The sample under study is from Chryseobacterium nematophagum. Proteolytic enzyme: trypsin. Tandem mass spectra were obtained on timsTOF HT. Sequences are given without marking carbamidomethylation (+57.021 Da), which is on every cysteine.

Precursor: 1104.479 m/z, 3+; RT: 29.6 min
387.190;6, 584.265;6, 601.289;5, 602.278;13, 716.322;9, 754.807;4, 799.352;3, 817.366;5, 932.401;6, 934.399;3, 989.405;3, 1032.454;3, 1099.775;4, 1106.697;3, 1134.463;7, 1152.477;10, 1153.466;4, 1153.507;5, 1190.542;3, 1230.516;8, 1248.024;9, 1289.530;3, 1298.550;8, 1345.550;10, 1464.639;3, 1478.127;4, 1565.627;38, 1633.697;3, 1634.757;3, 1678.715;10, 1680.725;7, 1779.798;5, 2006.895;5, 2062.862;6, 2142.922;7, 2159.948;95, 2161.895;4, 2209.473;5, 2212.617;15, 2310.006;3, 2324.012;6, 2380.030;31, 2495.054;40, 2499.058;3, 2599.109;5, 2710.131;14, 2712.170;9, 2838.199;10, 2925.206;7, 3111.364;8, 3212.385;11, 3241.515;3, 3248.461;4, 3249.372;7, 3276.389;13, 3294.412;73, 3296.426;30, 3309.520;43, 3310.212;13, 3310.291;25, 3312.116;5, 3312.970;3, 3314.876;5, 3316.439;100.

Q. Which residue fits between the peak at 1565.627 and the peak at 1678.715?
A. The residue matching the gap of 113.088 is leucine or isoleucine (L/I), residue mass 113.084.

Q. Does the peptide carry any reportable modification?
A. Yes: oxidation on M26.

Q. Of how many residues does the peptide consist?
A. 32 amino acid residues.

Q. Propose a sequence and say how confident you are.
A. VTDASQNTDGYPGGGNVIGYDNNGNM[+15.9949]TSHPDK
P(correct): 99%

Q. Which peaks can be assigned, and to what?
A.
1230.516 y11
1345.550 y12
754.807 y13++
1565.627 y14
1678.715 y15
2062.862 y20
2159.948 y21
2380.030 y23
2495.054 y24
1248.024 y24++
1298.550 y25++
2710.131 y26
2838.199 y27
2925.206 y28
3212.385 y31
387.190 b4
602.278 b6
716.322 b7
817.366 b8
932.401 b9
989.405 b10
1152.477 b11
1633.697 b17
2310.006 b23
2142.922 y21-NH3
1153.507 y22-NH3++
584.265 b6-H2O
799.352 b8-H2O
1134.463 b11-H2O
1289.530 b13-NH3

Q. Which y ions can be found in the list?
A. y11, y12, y13, y14, y15, y20, y21, y23, y24, y25, y26, y27, y28 and y31.

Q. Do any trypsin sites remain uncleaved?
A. No.

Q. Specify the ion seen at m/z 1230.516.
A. m/z 1230.516 is identified as y11, representing the last 11 residues (NNGNMTSHPDK), charge 1+.

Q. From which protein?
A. RHS repeat-associated core domain-containing protein (D1632_15395, A0A3M7L9P9), residues 674 to 705.